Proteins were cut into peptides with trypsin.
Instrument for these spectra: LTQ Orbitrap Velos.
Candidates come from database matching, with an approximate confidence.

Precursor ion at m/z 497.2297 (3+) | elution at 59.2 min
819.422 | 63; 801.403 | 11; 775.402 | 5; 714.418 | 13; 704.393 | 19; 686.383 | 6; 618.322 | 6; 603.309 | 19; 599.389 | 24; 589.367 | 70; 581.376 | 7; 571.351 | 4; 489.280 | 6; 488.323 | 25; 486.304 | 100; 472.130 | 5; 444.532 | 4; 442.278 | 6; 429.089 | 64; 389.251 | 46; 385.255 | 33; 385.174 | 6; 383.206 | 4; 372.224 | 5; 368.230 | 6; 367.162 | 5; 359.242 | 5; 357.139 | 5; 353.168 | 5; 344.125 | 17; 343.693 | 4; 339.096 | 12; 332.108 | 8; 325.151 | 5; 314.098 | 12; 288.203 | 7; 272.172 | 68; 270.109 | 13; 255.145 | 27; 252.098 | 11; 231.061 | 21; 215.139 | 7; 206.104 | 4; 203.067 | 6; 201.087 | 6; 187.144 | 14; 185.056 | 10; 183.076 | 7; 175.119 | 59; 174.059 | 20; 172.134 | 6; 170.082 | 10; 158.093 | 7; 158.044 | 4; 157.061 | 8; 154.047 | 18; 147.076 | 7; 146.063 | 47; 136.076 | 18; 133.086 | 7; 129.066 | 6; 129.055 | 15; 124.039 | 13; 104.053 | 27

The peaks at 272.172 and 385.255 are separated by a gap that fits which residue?
Spacing 113.083 -> leucine or isoleucine (L/I), residue mass 113.084.

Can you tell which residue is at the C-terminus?
R, that is, arginine.

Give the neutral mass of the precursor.
With 1.00728 as the proton mass, (m/z − 1.00728) × 3 = 1488.667 Da.

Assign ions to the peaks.
| m/z | ion |
|---|---|
| 175.119 | y1 |
| 272.172 | y2 |
| 385.255 | y3 |
| 486.304 | y4 |
| 599.389 | y5 |
| 714.418 | y6 |
| 201.087 | b2 |
| 158.093 | y1-NH3 |
| 255.145 | y2-NH3 |
| 368.230 | y3-NH3 |
| 581.376 | y5-H2O |
| 183.076 | b2-H2O |
| 270.109 | b3-H2O |
| 357.139 | b4-H2O |

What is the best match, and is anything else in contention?
[Acetyl]-ASSSGNDDDLTIPR (secure)